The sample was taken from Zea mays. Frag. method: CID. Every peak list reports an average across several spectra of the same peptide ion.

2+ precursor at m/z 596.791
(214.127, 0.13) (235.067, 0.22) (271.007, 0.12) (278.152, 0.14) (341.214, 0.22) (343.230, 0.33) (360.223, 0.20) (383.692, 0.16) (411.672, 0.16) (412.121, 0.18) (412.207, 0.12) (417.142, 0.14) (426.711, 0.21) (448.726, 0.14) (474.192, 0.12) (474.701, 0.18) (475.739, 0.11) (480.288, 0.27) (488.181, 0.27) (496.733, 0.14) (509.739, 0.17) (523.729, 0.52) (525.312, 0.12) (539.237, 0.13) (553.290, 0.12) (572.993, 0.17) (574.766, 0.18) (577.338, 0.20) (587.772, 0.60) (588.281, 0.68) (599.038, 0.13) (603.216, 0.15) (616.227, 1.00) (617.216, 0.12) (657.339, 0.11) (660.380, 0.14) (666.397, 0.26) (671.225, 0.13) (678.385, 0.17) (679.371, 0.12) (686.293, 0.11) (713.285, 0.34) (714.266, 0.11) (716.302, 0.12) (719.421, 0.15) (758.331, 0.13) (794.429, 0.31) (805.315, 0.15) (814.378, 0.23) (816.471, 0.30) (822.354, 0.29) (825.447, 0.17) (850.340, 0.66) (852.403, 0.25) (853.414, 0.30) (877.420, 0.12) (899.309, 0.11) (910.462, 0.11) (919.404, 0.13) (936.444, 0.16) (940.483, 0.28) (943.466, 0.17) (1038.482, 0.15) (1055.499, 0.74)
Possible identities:
- HDDFTPHPVK | 99%
Mods: none
Chemical formula: C54H77N15O16
Explained intensity: 46%
Bond coverage: 9 of 9
Fragment ions:
(214.127, 0.13) [none] (235.067, 0.22) [none] (271.007, 0.12) [none] (278.152, 0.14) [none] (341.214, 0.22) [none] (343.230, 0.33) [y3] (360.223, 0.20) [none] (383.692, 0.16) [none] (411.672, 0.16) [none] (412.121, 0.18) [none] (412.207, 0.12) [none] (417.142, 0.14) [none] (426.711, 0.21) [none] (448.726, 0.14) [none] (474.192, 0.12) [b8^2+] (474.701, 0.18) [none] (475.739, 0.11) [none] (480.288, 0.27) [y4] (488.181, 0.27) [none] (496.733, 0.14) [none] (509.739, 0.17) [none] (523.729, 0.52) [b9^2+] (525.312, 0.12) [none] (539.237, 0.13) [none] (553.290, 0.12) [none] (572.993, 0.17) [none] (574.766, 0.18) [none] (577.338, 0.20) [y5] (587.772, 0.60) [prec-H2O^2+] (588.281, 0.68) [prec-NH3^2+] (599.038, 0.13) [none] (603.216, 0.15) [none] (616.227, 1.00) [b5] (617.216, 0.12) [none] (657.339, 0.11) [none] (660.380, 0.14) [y6-H2O] (666.397, 0.26) [none] (671.225, 0.13) [none] (678.385, 0.17) [y6] (679.371, 0.12) [none] (686.293, 0.11) [none] (713.285, 0.34) [b6] (714.266, 0.11) [none] (716.302, 0.12) [none] (719.421, 0.15) [none] (758.331, 0.13) [none] (794.429, 0.31) [none] (805.315, 0.15) [none] (814.378, 0.23) [none] (816.471, 0.30) [none] (822.354, 0.29) [a7] (825.447, 0.17) [y7] (850.340, 0.66) [b7] (852.403, 0.25) [none] (853.414, 0.30) [none] (877.420, 0.12) [none] (899.309, 0.11) [none] (910.462, 0.11) [none] (919.404, 0.13) [none] (936.444, 0.16) [none] (940.483, 0.28) [y8] (943.466, 0.17) [none] (1038.482, 0.15) [y9-NH3] (1055.499, 0.74) [y9]